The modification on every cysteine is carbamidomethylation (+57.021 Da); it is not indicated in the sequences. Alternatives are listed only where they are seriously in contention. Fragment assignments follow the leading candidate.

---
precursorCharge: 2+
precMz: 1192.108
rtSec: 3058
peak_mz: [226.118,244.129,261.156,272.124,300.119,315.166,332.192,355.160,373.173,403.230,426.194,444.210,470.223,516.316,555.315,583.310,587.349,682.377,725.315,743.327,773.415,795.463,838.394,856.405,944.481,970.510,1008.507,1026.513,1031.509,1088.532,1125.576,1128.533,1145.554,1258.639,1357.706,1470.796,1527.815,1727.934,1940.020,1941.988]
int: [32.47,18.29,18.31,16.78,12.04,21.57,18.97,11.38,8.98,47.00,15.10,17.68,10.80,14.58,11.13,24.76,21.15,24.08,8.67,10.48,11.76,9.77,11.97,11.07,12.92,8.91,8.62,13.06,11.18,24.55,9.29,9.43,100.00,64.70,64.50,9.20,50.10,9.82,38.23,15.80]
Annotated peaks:
* 226.118 = b3-H2O
* 244.129 = b3
* 261.156 = y2
* 272.124 = internal AAE
* 300.119 = internal PDS
* 315.166 = b4
* 332.192 = y3
* 373.173 = internal TAAE
* 403.230 = y4
* 426.194 = b5-H2O
* 444.210 = b5
* 470.223 = internal PDSLG
* 516.316 = y5
* 583.310 = internal PDSLGI
* 587.349 = y6
* 725.315 = b8-H2O
* 743.327 = b8
* 773.415 = y8
* 838.394 = b9-H2O
* 856.405 = b9
* 944.481 = y10
* 970.510 = y21++
* 1008.507 = b11-H2O
* 1026.513 = b11
* 1031.509 = y11
* 1088.532 = y12
* 1125.576 = b12
* 1128.533 = y13-NH3
* 1145.554 = y13
* 1258.639 = y14
* 1357.706 = y15
* 1470.796 = y16
* 1527.815 = y17
* 1727.934 = y19
* 1940.020 = y21
Likeliest peptide: ATAAEPDSLGIVIGGSGNGEAIAANK [near certain]
PTMs: none
Intensity explained: 92%
Source protein: Ribose/galactose isomerase (FRAAL1862, Q0RPL9)
Taxon: Frankia alni
Measured neutral mass: 2382.201 Da
Residues the ladder does not order: A1-A3, P6-D7, G17-N18, G19-E20, N25-K26

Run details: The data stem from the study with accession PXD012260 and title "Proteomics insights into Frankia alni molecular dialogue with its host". The sample was prepared from Frankia alni ACN14a. The sample: strain: ACN14a. Digestion enzyme: trypsin. For these measurements the instrument was Q Exactive.